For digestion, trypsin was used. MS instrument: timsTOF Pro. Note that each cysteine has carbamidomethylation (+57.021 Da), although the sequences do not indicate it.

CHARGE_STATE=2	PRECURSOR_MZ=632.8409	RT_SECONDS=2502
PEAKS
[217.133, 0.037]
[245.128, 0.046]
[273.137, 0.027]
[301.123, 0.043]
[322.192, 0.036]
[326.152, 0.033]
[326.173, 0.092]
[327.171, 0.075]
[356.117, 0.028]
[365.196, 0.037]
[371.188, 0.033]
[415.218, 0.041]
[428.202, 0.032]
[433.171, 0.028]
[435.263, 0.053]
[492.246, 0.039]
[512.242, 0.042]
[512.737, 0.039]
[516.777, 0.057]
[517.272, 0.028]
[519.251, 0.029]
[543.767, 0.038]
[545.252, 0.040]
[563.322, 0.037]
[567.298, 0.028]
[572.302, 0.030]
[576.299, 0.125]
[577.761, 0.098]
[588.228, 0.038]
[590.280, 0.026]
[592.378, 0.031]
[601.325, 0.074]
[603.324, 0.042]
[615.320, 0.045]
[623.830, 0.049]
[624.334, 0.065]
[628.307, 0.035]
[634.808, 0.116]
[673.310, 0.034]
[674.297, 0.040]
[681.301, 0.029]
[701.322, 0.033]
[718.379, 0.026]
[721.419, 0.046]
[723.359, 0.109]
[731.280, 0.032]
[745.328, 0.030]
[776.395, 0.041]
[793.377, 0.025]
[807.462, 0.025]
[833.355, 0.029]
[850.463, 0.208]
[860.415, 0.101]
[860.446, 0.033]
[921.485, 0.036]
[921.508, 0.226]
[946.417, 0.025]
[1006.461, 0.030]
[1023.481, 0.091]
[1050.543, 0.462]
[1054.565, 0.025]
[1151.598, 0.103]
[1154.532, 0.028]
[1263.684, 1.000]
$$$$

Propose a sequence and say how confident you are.
  LTEAEEFLKGK (prob. 99%)

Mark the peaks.
y_5: 592.38
y_6: 721.42
y_7: 850.46
y_8: 921.51
y_9: 1050.54
y_10: 1151.60
y_10^2: 576.30
b_4: 415.22
b_6: 673.31
y_9-18^2: 516.78
y_10-18^2: 567.30
b_3-18: 326.17
parent-18^2: 623.83
parent-17^2: 624.33

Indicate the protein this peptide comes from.
Molybdopterin dehydrogenase, FAD-binding (Fjoh_4201, A5FC65), residues 271 to 281.

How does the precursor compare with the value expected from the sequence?
m/z calculated: 632.8428. Resulting error: -3.0 ppm.

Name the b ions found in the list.
b4 and b6.